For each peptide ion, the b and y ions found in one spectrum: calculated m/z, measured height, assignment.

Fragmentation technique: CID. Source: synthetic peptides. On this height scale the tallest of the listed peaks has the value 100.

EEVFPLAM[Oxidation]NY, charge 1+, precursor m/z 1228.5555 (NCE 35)
358.161	1	b3+
443.159	2	y3+
505.229	1	b4+
514.197	4	y4+
602.282	1	b5+
627.281	1	y5+
715.366	4	b6+
724.333	100	y6+
786.403	11	b7+
871.402	36	y7+
933.439	11	b8+
970.470	5	y8+
1047.482	8	b9+
1099.513	1	y9+

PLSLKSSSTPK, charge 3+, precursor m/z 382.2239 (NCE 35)
147.113	5	y1+
173.110	3	y3++
211.144	17	b2+
244.166	9	y2+
260.142	1	y5++
270.181	9	b5++
298.176	11	b3+
303.658	8	y6++
313.697	7	b6++
345.213	5	y3+
357.213	4	b7++
367.706	18	y7++
400.729	2	b8++
411.260	10	b4+
424.248	7	y8++
432.245	10	y4+
451.253	8	b9++
467.764	100	y9++
499.779	4	b10++
519.277	14	y5+
524.306	79	y10++
539.355	19	b5+
606.309	28	y6+
626.387	1	b6+
713.419	1	b7+
734.404	4	y7+
800.451	1	b8+
847.488	1	y8+
901.499	2	b9+
934.520	1	y9+

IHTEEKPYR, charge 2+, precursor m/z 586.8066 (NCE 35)
175.119	3	y1+
241.124	3	b4++
251.150	52	b2+
282.169	1	y4++
338.182	1	y2+
352.198	10	b3+
418.219	4	b7++
435.235	23	y3+
461.735	20	y7++
481.241	9	b4+
530.265	62	y8++
563.330	43	y4+
610.283	14	b5+
692.373	23	y5+
738.378	10	b6+
821.415	24	y6+
835.431	5	b7+
922.463	100	y7+
998.494	5	b8+
1059.522	1	y8+

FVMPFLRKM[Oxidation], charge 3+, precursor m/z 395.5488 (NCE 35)
147.578	1	y2++
166.053	1	y1+
225.628	1	y3++
247.144	9	b2+
282.170	1	y4++
294.148	1	y2+
355.705	1	y5++
378.185	1	b3+
404.231	5	y6++
450.249	1	y3+
469.751	100	y7++
475.237	1	b4+
510.297	1	b8++
519.285	11	y8++
563.333	1	y4+
622.306	1	b5+
710.402	1	y5+
807.455	1	y6+
891.491	1	b7+

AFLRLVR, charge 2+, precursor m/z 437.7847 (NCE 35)
175.119	71	y1+
219.113	28	b2+
244.653	1	b4++
272.190	3	y4++
274.187	13	y2+
301.195	2	b5++
328.732	16	y5++
332.197	3	b3+
387.271	35	y3+
402.266	9	y6++
488.298	19	b4+
543.373	3	y4+
601.382	21	b5+
656.457	4	y5+
700.450	100	b6+
803.525	1	y6+

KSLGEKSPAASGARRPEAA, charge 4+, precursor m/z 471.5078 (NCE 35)
161.092	1	y2+
165.113	1	b3++
215.131	1	b6+++
216.134	1	b2+
233.801	1	y6+++
258.145	1	b5++
272.148	1	y5++
276.488	1	y8+++
276.492	1	b8+++
300.171	1	b9+++
305.498	1	y9+++
322.192	1	b6++
323.850	1	b10+++
329.177	1	y10+++
329.218	1	b3+
350.198	1	y6++
365.708	6	b7++
385.207	77	y12+++
385.717	77	y7++
387.187	2	y4+
395.547	1	b13+++
414.218	41	y13+++
414.228	41	y8++
414.235	41	b8++
447.581	1	b14+++
449.753	2	b9++
456.916	3	y14+++
457.744	2	y9++
485.272	1	b10++
493.262	11	y10++
499.615	2	b15+++
515.282	6	b5+
518.938	8	y16+++
528.781	17	y11++
528.788	17	b11++
543.289	1	y5+
556.632	12	y17+++
557.299	4	b12++
574.980	1	b17+++
577.307	100	y12++
585.643	93	y18+++
598.659	1	b18+++
620.823	30	y13++
643.377	21	b6+
684.871	1	y14++
699.390	1	y6+
730.409	3	b7+
749.392	1	y15++
770.427	1	y7+
777.903	2	y16++
827.448	1	y8+
827.462	1	b8+
834.445	1	y17++
897.484	1	b18++
898.499	1	b9+
914.480	1	y9+

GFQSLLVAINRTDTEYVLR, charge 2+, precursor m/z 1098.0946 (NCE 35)
333.156	1	b3+
387.271	2	y3+
420.188	1	b4+
533.272	4	b5+
550.335	29	y4+
600.348	1	b11++
646.356	2	b6+
650.872	1	b12++
679.377	3	y5+
690.367	2	y11++
708.386	1	b13++
725.886	2	y12++
745.424	3	b7+
758.910	1	b14++
775.420	2	y13++
780.425	100	y6+
816.461	4	b8+
823.431	2	b15++
831.962	4	y14++
888.504	5	y15++
895.452	8	y7+
904.963	1	b16++
929.545	2	b9+
932.020	6	y16++
954.497	1	b17++
996.050	2	y17++
996.500	13	y8+
1011.039	1	b18++
1043.588	1	b10+
1069.584	2	y18++
1152.601	2	y9+
1199.690	6	b11+
1266.644	2	y10+
1300.737	3	b12+
1379.728	1	y11+
1415.764	92	b13+
1450.765	2	y12+
1516.812	4	b14+
1549.833	1	y13+
1645.854	26	b15+
1662.917	1	y14+
1776.001	1	y15+
1808.918	3	b16+
1863.033	1	y16+
1907.986	3	b17+